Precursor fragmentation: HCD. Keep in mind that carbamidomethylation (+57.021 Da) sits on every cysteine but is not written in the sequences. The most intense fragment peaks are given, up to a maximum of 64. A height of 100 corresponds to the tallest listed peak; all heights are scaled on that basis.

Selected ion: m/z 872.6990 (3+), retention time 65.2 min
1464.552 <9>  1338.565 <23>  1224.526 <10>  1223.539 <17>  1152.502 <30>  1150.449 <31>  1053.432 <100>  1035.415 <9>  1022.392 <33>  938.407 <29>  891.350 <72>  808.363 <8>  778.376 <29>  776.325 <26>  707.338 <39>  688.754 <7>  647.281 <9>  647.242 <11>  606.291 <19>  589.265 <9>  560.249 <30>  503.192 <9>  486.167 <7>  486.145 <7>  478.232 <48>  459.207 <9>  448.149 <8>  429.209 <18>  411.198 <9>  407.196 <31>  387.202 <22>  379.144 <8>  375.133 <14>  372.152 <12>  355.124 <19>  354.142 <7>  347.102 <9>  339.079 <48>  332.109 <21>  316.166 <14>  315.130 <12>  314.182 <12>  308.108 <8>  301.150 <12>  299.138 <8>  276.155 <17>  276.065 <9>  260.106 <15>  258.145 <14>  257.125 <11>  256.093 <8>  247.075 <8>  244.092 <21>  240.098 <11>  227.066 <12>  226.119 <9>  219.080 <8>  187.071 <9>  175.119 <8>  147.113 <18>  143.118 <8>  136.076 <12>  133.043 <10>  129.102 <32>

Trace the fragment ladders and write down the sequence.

The uncharged mass of the precursor at m/z 872.6990 (3+) is 2615.075 Da.

Series: y; read from: C-terminus; start: water plus a proton (19.018):
y1 147.113: +128.095 = K
y2 276.155: +129.042 = E
y3 407.196: +131.041 = M
y4 478.232: +71.036 = A
y5 606.291: +128.059 = Q
y6 707.338: +101.047 = T
y7 778.376: +71.038 = A
y8 938.407: +160.031 = C(+57.02)
y9 1053.432: +115.025 = D
y10 1152.502: +99.070 = V
y11 1223.539: +71.037 = A
y12 1338.565: +115.026 = D
End of the y ladder to MH+: 1277.52 = a gap, not read here

b series, N-terminal end first, starting from the mass of a proton (1.007):
b ion 314.182: +313.175 = a gap, not read here
b ion 429.209: +115.027 = D
b ion 560.249: +131.040 = M
b ion 647.281: +87.032 = S
b ion 776.325: +129.044 = E
b ion 891.350: +115.025 = D
b ion 1022.392: +131.042 = M
b ion 1150.449: +128.057 = Q

Between the cleavages of b 1150.449 and y 1338.565, by the precursor mass: 128.08 = Q

Together the steps give (313.175 Da)DMSEDMQQDAVDCATQAMEK, with each open stretch written as its mass.

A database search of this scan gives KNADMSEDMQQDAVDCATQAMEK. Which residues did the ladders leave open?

313.175 = KNA (calculated 313.175)
The peptide's calculated mass is 2615.061 Da.

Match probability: 99%
Peak assignments:
147.113 y1
276.155 y2
407.196 y3
478.232 y4
606.291 y5
707.338 y6
778.376 y7
938.407 y8
1053.432 y9
1152.502 y10
1223.539 y11
1338.565 y12
314.182 b3
429.209 b4
560.249 b5
647.281 b6
776.325 b7
891.350 b8
1022.392 b9
1150.449 b10
129.102 y1-H2O
258.145 y2-H2O
589.265 y5-NH3
1035.415 y9-H2O
226.119 b2-NH3
411.198 b4-H2O
688.754 b12-NH3++
187.071 int AD
219.080 int MS
244.092 int QD
247.075 int DM
257.125 int QQ
260.106 int MQ
276.065 int DC
301.150 int ATQ
315.130 int QDA
332.109 int SED
347.102 int DCA
372.152 int QQD
375.133 int DMQ
448.149 int DCAT
503.192 int DMQQ
133.043 imm. C(cam)